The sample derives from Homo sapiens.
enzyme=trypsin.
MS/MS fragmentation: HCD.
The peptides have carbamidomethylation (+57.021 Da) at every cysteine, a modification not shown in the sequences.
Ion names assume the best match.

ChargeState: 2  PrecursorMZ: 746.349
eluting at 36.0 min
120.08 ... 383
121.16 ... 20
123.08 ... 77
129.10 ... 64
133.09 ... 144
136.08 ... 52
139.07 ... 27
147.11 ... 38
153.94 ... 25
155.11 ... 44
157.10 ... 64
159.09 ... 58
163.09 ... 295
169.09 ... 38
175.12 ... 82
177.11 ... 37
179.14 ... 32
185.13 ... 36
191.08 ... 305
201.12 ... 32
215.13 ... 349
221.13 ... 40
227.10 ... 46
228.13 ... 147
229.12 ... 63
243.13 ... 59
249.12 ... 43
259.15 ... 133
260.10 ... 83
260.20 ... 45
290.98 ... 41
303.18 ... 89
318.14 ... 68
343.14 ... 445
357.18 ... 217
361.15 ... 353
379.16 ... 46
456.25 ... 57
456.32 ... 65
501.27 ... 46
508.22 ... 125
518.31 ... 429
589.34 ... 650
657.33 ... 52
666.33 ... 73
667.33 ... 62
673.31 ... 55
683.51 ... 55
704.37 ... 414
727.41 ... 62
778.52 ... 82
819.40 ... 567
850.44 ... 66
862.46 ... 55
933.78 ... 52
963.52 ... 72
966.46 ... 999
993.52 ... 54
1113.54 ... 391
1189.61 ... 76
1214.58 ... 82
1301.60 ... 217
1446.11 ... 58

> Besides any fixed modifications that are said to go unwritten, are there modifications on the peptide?
Yes. Modification(s): carbamylation on the N-terminus.

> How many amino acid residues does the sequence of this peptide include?
Number of residues: 12.

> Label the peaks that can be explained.
175.12 [y1 +R], 518.31 [y4 +PVF], 589.34 [y5 +A], 704.37 [y6 +D], 819.40 [y7 +D], 966.46 [y8 +F], 1113.54 [y9 +F], 1214.58 [y10 +T], 1301.60 [y11 +S], 191.08 [b1 +[+43.0058]-F], 379.16 [b3 +ST], 673.31 [b5 +FF], 260.10 [b2-H2O], 361.15 [b3-H2O], 508.22 [b4-H2O], 163.09 [a1], 221.13 [internal-TF-CO], 249.12 [internal-TF], 120.08 [immonium F]

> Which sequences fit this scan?
[+43.0058]-FSTFFDDAPVFR [0.99]

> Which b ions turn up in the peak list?
b1, b3 and b5.